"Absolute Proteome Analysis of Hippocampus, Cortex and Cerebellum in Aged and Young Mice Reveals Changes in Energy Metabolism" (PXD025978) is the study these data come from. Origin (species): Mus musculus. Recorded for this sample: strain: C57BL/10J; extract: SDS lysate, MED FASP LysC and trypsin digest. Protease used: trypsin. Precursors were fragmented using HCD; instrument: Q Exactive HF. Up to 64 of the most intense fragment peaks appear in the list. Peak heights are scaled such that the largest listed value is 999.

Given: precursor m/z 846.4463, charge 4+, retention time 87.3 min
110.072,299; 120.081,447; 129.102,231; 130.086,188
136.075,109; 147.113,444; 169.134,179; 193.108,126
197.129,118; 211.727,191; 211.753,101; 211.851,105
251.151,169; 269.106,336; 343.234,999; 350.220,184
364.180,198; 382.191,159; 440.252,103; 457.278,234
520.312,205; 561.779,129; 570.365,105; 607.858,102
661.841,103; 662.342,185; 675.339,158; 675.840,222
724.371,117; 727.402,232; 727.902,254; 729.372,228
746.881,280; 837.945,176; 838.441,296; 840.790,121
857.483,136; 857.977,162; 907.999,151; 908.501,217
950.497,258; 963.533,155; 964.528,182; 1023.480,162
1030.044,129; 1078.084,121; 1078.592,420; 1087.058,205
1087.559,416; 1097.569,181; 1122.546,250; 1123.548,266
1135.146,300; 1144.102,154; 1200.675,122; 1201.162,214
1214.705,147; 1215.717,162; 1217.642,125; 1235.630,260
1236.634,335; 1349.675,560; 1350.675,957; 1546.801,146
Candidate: IHVIEQTEFIDDQTFLPHRSTNLQPYIK, 0.90
Elemental formula: C154H236N40O46
Calculated mass: 3381.7357 Da
Matched intensity: 30%
Backbone bonds with an ion: 10 of 27
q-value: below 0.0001
Protein: Rho GTPase-activating protein 5 (Arhgap5, P97393)
Organism: Mus musculus
Order not fixed by the main ion series: I1-H2, I4-E8, D11-Q13, F15-L16, P17-Q24, P25-I27
Peak assignments: {"110.072": "Imm-H", "120.081": "Imm-F", "129.102": "y1-18", "130.086": "y1-17", "136.075": "Imm-Y", "147.113": "y1", "251.151": "b2", "350.220": "b3", "520.312": "y4", "727.402": "y12(2+)", "727.902": "y12(2+) M+1", "857.483": "y14(2+)", "857.977": "y14(2+) M+1", "907.999": "y15(2+)", "908.501": "y15(2+) M+1", "950.497": "b8", "1087.058": "y18(2+)", "1087.559": "y18(2+) M+1", "1097.569": "b9"}
Probable second peptide in the scan: MGVGRLDMYVLNPVK, charge 2, m/z 846.45; its peaks: y3 343.234, y4 457.278, y5 570.365, b7 729.372, y8 963.533, b9 1023.480, b10 1122.546, b11 1235.630, b12 1349.675